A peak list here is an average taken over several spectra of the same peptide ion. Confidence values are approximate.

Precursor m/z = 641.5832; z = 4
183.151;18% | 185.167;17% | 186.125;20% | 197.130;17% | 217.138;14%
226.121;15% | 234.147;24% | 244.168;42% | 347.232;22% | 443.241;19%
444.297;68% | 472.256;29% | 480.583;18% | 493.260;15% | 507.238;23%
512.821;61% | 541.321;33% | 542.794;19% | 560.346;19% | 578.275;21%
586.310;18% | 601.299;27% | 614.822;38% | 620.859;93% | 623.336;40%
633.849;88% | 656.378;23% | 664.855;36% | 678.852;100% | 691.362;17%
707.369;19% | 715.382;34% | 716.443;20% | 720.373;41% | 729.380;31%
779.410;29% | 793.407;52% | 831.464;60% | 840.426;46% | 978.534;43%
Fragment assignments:
234.147  y2 +SK
347.232  y3 +L
560.346  y5 +NV
831.464  y8 +N(deam)GV
978.534  y9 +F
472.256  b4
601.299  b5 +E
493.260  b8 2+ +IDR
542.794  b9 2+ +V
586.310  b10 2+ +S
614.822  b11 2+ +G
678.852  b12 2+ +Q
729.380  b13 2+ +T
793.407  b14 2+ +Q
720.373  b13-H2O 2+
Proposed peptide: SRLDEIDRVSGQTQFN(deam)GVNVLSK (0.99)
Chemical formula: C108H179N33O39 | Calculated mass: 2562.3038 Da | Order not shown by the fragments: S1-D4, I6-R8, N16-V18, N19-V20, S22-K23

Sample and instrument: This one is from Escherichia coli. MS/MS fragmentation: HCD.